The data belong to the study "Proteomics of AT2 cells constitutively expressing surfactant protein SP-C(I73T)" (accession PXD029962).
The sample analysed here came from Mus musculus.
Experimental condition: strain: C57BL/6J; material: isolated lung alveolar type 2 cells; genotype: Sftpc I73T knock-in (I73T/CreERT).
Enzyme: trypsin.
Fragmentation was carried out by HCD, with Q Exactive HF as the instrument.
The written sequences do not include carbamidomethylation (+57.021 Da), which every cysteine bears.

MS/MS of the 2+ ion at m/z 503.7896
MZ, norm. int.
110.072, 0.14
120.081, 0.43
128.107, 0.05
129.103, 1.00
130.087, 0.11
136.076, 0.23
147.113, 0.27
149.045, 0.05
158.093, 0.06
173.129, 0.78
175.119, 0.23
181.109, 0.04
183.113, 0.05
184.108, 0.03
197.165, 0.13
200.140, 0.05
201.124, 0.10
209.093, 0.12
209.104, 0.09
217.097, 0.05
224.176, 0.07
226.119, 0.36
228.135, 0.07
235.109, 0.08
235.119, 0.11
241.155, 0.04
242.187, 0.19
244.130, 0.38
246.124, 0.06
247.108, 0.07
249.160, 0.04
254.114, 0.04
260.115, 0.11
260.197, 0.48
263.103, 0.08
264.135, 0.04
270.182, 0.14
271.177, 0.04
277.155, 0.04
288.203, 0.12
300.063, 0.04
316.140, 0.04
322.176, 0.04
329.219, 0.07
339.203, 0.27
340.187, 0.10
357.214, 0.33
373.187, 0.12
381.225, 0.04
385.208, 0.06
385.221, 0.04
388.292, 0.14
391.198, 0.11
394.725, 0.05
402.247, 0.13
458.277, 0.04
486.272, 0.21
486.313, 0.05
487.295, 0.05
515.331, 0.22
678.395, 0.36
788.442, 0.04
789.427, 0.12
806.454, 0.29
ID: SLQYLNLR (0.99)
Mods: none
Formula: C45H75N13O13
Theoretical neutral mass: 1005.5607 Da
Error: +3.9 ppm
Bonds covered: 6 of 7
Protein match: Leucine-rich repeat-containing protein 23 (Lrrc23, O35125)
Position in protein: 243-250
Measured neutral mass: 1005.565 Da
Order not fixed by the main ion series: S1-L2
Assignments: 173.129 [a2+] | 678.395 [y5+] | 806.454 [y6+] | 175.119 [y1+] | 136.076 [imm(Y)] | 515.331 [y4+] | 402.247 [y3+] | 789.427 [y6-NH3+] | 288.203 [y2+] | 391.198 [int YLN] | 201.124 [b2+] | 158.093 [y1-NH3+] | 183.113 [b2-H2O+] | 271.177 [y2-NH3+] | 385.221 [y3-NH3+]